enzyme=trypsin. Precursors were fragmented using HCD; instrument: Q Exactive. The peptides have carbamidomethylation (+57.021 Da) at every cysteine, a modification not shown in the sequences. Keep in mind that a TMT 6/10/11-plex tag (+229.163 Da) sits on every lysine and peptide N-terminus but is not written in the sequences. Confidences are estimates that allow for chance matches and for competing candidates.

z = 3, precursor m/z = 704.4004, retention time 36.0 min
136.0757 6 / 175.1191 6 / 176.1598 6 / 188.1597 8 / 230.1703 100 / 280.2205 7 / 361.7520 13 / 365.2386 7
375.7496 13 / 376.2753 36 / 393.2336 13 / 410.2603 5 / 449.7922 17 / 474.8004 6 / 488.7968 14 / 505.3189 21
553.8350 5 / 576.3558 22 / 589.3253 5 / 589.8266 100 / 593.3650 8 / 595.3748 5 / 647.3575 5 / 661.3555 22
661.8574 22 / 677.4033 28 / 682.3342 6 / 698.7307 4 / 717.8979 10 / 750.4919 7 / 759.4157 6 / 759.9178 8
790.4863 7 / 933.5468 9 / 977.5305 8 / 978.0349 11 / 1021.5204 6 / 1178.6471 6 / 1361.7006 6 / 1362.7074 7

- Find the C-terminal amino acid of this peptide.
  K, lysine.

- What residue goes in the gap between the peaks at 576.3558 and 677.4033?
  The gap is 101.0475, which matches threonine (T), residue mass 101.0477.

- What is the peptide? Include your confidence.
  {"YKPESDE[Methyl]LTAEK": 0.90}

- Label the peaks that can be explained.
  b6^2+ 589.83
cleaved tag 230.17
y1 376.28
y4 677.40
y3 576.36
b7^2+ isotope 661.86
b7^2+ 661.36
y2 505.32
b4^2+ 488.80
b1 393.23
b2^2+ 375.75
b8^2+ 717.90
y6 933.55
b9-18^2+ isotope 759.92
y5 790.49
b2 750.49
y10 isotope 1362.71
a1 365.24
b9-18^2+ 759.42
y10 1361.70
imm Y 136.08
b6 1178.65
parent-17^3+ 698.73

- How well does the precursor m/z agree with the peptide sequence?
  Calc. m/z 704.3995, error +1.3 ppm.

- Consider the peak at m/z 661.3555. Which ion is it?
  It is b7^2+ at m/z 661.3555: the first 7 residues (YKPESDE), charge 2+.